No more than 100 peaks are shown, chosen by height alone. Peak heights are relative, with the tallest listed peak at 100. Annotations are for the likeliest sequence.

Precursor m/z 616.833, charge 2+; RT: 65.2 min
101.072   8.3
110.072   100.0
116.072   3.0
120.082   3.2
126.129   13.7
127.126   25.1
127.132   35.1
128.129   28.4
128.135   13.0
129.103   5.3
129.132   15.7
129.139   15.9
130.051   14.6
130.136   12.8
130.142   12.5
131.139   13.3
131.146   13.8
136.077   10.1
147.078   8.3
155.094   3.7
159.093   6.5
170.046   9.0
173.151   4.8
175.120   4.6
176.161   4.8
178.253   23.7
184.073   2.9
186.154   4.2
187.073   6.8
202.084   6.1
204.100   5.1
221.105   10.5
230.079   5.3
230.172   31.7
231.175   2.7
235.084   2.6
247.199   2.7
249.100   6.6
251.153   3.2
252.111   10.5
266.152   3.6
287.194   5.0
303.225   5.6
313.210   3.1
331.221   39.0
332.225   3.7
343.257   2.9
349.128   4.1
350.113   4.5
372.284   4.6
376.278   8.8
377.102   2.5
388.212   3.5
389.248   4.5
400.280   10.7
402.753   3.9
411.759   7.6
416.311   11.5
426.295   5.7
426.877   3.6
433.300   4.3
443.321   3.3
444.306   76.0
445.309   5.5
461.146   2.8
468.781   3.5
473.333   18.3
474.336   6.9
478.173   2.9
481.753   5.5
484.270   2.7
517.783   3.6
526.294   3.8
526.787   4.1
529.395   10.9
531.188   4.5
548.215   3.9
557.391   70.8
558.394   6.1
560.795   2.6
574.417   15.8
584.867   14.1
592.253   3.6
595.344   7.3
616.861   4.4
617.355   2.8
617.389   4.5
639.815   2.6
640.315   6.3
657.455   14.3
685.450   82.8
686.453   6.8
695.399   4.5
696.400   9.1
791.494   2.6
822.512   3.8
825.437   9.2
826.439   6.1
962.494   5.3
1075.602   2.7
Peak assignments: {"548.215": "y4", "331.221": "b1 +(+229.16)-T", "444.306": "b2 +I", "557.391": "b3 +I", "685.450": "b4 +Q", "822.512": "b5 +H", "411.759": "b5^2", "468.781": "b6^2 +N", "526.294": "b7^2 +D", "531.188": "y4-NH3", "426.295": "b2-H2O", "402.753": "b5-H2O^2", "517.783": "b7-NH3^2", "303.225": "a1", "416.311": "a2", "529.395": "a3", "657.455": "a4", "202.084": "int(ND-CO)", "230.079": "int(ND)", "252.111": "int(HN)", "101.072": "immonium Q", "110.072": "immonium H", "136.077": "immonium Y", "230.172": "whole tag", "126.129": "reporter ion", "127.126": "reporter ion", "127.132": "reporter ion", "128.129": "reporter ion", "128.135": "reporter ion", "129.132": "reporter ion", "129.139": "reporter ion", "130.136": "reporter ion", "130.142": "reporter ion", "131.139": "reporter ion", "131.146": "reporter ion", "231.175": "whole tag isotope", "332.225": "b1 isotope", "445.309": "b2 isotope", "558.394": "b3 isotope", "686.453": "b4 isotope"}
Proposed peptide: (+229.16)-TIIQHNDY
Probability correct: 98%
Competing matches: nothing close
Formula: C52[13C]4H86N13[15N]O17; Theoretical neutral mass: 1231.6400 Da; Explained intensity: 68%; Backbone bonds with an ion: 7 of 7; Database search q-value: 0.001; Protein: NAD-dependent epimerase/dehydratase (Dhaf_0893, B8FY69); Neutral mass: 1231.651 Da; Cleavage: one end was not made by the enzyme; Order not fixed by the main ion series: none

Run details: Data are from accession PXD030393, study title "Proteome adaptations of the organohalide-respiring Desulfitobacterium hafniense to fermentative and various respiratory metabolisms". Source species: Desulfitobacterium hafniense DCB-2. Sample conditions: strain: DCB-2; material: cells; extract: OFF-Gel peptide fraction; fraction: 04. Protease: trypsin. Peptides were fragmented with HCD and the spectra were recorded on Orbitrap Fusion Lumos.